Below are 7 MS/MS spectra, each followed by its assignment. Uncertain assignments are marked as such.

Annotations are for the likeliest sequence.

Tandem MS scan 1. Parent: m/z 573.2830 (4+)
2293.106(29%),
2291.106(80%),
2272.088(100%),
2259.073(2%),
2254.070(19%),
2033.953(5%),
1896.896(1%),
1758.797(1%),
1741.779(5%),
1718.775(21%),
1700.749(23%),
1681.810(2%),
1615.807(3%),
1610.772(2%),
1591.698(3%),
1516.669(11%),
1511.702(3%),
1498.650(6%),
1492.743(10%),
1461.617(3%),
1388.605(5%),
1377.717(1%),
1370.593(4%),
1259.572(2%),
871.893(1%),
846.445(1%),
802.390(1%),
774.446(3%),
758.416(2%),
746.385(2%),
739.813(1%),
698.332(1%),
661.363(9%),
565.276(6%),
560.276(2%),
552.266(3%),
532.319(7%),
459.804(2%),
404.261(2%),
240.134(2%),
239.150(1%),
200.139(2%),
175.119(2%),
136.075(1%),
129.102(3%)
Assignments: 175.119: y1 +R, 404.261: y3 +TK, 532.319: y4 +Q, 661.363: y5 +E, 774.446: y6 +L, 1511.702: y12, 1610.772: y13 +V, 1681.810: y14 +A, 1896.896: y16 +SQ, 2033.953: y17 +H, 1388.605: b12, 1516.669: b13 +Q, 1758.797: b15 +LE, 239.150: b2-H2O, 240.134: b2-NH3, 1370.593: b12-H2O, 1498.650: b13-H2O, 1741.779: b15-NH3
Candidate sequences:
1) QKHSQAVEELAEQLEQTKR with a calcium ion in place of two protons (+37.947 Da) (unlocalised): fairly confident, 90%

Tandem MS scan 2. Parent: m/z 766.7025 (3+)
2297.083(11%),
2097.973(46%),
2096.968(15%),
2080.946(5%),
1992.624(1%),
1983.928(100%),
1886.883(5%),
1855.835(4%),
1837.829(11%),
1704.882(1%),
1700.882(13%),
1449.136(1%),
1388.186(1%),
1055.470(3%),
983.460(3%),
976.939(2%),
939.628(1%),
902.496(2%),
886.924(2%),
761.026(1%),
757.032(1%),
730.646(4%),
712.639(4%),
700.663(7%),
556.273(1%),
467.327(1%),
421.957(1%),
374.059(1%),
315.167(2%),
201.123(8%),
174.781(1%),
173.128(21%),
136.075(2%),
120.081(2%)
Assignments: no assignments
Candidate sequences: no peptide assigned

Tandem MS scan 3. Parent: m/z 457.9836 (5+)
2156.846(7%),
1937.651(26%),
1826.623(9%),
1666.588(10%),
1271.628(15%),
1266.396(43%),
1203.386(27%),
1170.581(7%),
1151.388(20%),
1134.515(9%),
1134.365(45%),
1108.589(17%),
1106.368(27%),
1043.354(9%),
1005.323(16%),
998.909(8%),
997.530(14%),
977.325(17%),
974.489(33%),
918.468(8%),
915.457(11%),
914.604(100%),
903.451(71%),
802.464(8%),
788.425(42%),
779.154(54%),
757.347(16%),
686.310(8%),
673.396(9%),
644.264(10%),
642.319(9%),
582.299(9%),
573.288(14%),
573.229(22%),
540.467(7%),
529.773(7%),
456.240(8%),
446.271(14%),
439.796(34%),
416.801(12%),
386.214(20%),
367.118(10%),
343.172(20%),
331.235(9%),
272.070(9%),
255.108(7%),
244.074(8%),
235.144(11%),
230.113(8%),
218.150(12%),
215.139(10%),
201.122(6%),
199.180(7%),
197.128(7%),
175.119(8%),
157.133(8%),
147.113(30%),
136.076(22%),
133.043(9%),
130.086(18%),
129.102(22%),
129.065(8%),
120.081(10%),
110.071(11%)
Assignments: 147.113: y1 +K, 218.150: y2 +A, 331.235: y3 +L, 673.396: y6 +RAD, 788.425: y7 +D, 903.451: y8 +D, 974.489: y9 +A, 1134.515: y10 +C[Carbamidomethyl], 998.909: y17²⁺, 2156.846: y18 +C[Carbamidomethyl], 129.102: y1-H2O, 130.086: y1-NH3, 201.122: y2-NH3, 272.070: b2-H2O, 779.154: b6-H2O, 1005.323: b8-H2O, 1134.365: b9-H2O, 1937.651: b16-H2O, 343.172: DRA internal, 110.071: imm. H, 133.043: imm. C(cam)
Candidate sequences:
1) EC[Carbamidomethyl]C[Carbamidomethyl]HGDLLEC[Carbamidomethyl]ADDRADLAK plus a calcium ion in place of two protons (+37.947 Da), site not determined: fairly confident, 90%

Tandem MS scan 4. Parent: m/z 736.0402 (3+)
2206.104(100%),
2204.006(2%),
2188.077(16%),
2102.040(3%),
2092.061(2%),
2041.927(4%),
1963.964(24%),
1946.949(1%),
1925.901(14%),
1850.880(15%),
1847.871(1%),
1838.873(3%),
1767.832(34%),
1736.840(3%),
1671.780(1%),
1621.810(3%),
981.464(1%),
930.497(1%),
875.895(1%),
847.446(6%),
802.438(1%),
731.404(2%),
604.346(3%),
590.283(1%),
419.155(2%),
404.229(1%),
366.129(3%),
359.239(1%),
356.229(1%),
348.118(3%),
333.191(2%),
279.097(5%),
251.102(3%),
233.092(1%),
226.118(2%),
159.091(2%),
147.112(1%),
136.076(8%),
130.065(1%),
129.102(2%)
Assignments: 359.239: y3 +LAR, 731.404: y6 +KED, 802.438: y7 +A, 930.497: y8 +Q, 1621.810: y14, 1736.840: y15 +D, 1850.880: y16 +N, 1963.964: y17 +L, 2092.061: y18 +K, 356.229: b3 +NKL, 1847.871: b16, 1946.949: y17-NH3, 226.118: b2-NH3, 2206.104: precursor
Candidate sequences:
1) NKLNDLEDALQQAKEDLAR with a sodium ion in place of a proton (+21.982 Da) (unlocalised): fairly confident, 90%

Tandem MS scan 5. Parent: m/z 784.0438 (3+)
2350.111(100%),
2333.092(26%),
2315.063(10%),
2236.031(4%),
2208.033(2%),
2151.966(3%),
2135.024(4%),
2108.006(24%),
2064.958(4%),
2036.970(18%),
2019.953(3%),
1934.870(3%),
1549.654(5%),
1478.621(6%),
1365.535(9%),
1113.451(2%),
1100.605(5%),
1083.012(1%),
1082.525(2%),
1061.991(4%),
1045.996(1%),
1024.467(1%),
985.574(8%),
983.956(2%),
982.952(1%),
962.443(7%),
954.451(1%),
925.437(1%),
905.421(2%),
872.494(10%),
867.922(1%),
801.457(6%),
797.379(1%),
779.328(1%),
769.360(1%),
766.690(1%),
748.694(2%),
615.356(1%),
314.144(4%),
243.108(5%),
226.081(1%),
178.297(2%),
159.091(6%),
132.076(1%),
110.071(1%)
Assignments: 615.356: y5, 801.457: y7 +SV, 872.494: y8 +A, 985.574: y9 +L, 1100.605: y10 +D, 905.421: y16²⁺, 962.443: y17²⁺ +N, 2036.970: y18 +L, 2108.006: y19 +A, 2236.031: y20 +Q, 243.108: b2 +NQ, 314.144: b3 +A, 779.328: b7, 1113.451: b10 +NYG, 1365.535: b12 +HD, 1478.621: b13 +L, 1549.654: b14 +A, 1934.870: b18, 1024.467: b19²⁺ +L, 2019.953: y18-NH3, 1045.996: y19-NH3²⁺, 226.081: b2-NH3, 2350.111: precursor, 110.071: imm. H
Candidate sequences:
1) NQALNTDNYGHDLASVQALQR + a sodium ion in place of a proton (+21.982 Da) (site open): fairly confident, 90%

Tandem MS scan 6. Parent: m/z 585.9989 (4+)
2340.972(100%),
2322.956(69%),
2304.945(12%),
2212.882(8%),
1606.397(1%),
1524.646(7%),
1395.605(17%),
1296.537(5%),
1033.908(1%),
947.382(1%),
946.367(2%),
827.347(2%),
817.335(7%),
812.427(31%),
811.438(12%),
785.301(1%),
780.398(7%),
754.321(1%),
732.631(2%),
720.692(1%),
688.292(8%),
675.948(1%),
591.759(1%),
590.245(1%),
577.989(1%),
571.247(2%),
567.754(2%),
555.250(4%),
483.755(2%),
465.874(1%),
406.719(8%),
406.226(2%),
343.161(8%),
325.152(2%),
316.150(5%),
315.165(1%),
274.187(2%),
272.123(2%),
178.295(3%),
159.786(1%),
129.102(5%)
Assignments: 316.150: y3 +PAE, 1296.537: y13, 1395.605: y14 +V, 465.874: y14³⁺, 1524.646: y15 +E, 827.347: y16²⁺ +E, 590.245: y17³⁺ +D, 2212.882: y23, 688.292: b8, 817.335: b9 +E, 946.367: b10 +E, 785.301: b16²⁺, 675.948: b21³⁺, 754.321: y15-NH3²⁺, 1033.908: y21-H2O²⁺, 555.250: b7-H2O, 2340.972: precursor, 272.123: AEA internal, 315.165: KAD internal
Candidate sequences:
1) KGAGDGSDEEVDGKADGAEAKPAE, carrying a calcium ion in place of two protons (+37.947 Da) at an undetermined site: tentative, 40%
2) something unlisted: tentative, 60%

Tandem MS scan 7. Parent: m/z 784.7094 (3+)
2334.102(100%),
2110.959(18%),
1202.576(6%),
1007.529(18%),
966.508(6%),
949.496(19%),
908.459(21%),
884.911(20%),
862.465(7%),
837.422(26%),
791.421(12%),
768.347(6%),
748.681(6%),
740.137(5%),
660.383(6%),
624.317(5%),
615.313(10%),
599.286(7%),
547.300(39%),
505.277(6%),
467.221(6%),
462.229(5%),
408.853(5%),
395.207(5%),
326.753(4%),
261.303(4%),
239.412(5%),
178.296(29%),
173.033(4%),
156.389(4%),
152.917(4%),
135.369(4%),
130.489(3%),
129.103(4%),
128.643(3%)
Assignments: 547.300: y5, 660.383: y6 +L, 791.421: y7 +M, 862.465: y8 +A, 949.496: y9 +S, 599.286: y11²⁺ +PE[Cation:Na], 884.911: y16²⁺, 2110.959: y19 +ENV, 467.221: b4-H2O
Candidate sequences:
1) QLENVLDDLDPESAMLPAGFR + a sodium ion in place of a proton (+21.982 Da) (site open): tentative, 40%
2) something unlisted: tentative, 60%

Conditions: The biological material was derived from Homo sapiens. Affinity purification-mass spectrometry of Twin-Strep-tagged PD-1 expressed in Jurkat T cells to define the PD-1 interactome after contact with Raji B cells, with or without PD-L1 and the superantigen SEE. Cells were lysed before or 2 and 5 min after contact, with untagged PD-1 Jurkat cells as specificity controls, in three biological replicates. The runs here are peak lists from data-dependent runs used for spectral library building. The enzyme used for digestion was trypsin. The experiment used Orbitrap Fusion Lumos as its mass spectrometer. Charge deconvolution was applied to those fragments whose charge was readable.